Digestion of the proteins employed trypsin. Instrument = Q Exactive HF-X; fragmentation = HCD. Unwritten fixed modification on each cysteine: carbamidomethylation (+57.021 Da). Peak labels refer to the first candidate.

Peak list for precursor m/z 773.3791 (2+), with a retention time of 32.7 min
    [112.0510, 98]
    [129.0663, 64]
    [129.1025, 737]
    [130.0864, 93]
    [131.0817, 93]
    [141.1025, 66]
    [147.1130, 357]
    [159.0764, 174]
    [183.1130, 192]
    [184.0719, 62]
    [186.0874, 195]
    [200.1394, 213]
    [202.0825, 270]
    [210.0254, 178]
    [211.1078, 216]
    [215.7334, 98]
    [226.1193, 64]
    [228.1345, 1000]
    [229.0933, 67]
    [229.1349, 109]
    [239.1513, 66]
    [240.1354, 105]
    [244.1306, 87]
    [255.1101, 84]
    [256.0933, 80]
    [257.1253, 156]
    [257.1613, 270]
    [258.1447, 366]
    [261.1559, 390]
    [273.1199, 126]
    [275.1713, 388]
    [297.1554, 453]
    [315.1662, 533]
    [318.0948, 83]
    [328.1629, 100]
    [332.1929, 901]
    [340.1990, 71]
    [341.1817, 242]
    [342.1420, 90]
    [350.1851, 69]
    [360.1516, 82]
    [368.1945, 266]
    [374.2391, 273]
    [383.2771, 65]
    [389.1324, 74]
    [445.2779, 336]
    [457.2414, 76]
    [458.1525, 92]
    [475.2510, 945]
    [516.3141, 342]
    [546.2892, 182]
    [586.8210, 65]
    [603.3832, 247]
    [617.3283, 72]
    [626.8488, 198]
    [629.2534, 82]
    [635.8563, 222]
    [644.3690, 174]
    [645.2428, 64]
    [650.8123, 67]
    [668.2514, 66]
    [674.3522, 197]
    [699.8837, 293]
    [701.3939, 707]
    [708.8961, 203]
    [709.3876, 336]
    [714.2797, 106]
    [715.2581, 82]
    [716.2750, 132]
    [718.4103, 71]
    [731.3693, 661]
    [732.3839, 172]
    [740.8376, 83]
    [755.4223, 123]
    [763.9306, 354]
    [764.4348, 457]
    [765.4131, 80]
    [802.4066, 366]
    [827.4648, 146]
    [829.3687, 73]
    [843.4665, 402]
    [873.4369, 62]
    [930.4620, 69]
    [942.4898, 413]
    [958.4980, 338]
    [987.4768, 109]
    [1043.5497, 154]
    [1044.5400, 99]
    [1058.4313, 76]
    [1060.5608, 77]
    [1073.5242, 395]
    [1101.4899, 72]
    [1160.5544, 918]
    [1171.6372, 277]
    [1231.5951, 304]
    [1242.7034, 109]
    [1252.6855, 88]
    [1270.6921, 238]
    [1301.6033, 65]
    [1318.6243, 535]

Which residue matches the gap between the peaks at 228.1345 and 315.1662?
The distance between the peaks is 87.0317, which fits the residue mass of serine (S), 87.0320.

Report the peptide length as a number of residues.
16 residues long.

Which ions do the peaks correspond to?
y1 +K 147.1130; y2 +N 261.1559; y3 +A 332.1929; y4 +I 445.2779; y5 +A 516.3141; y6 +Q 644.3690; y7 +G 701.3939; y9 +AA 843.4665; y10 +D 958.4980; y11 +D 1073.5242; y12 +S 1160.5544; y13 +A 1231.5951; y14 +S 1318.6243; b2 +IN 228.1345; b3 +S 315.1662; b12 1101.4899; y1-H2O 129.1025; y1-NH3 130.0864; y2-NH3 244.1306; y14-NH3 1301.6033; y14-H2O^2 650.8123; b2-NH3 211.1078; b3-H2O 297.1554; b4-H2O 368.1945; a2 200.1394; int. AG 129.0663; int. SA-CO 131.0817; int. SA 159.0764; int. NS-H2O 184.0719; int. GQ 186.0874; int. NS 202.0825; int. NSA-H2O 255.1101; int. AGQ 257.1253; int. NSA 273.1199; int. SDD 318.0948; int. AAGQ 328.1629; int. NSAS 360.1516; int. ASDD 389.1324

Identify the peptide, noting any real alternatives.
{"INSASDDAAGQAIANK": "near certain, 99%"}
Looks chimeric with: LLRELSDDTKVQK/2 at m/z 772.94, with y2 275.1713; y3 374.2391; b3 383.2771; y5 603.3832; y6 718.4103; b7 827.4648; b8 942.4898; b10 1171.6372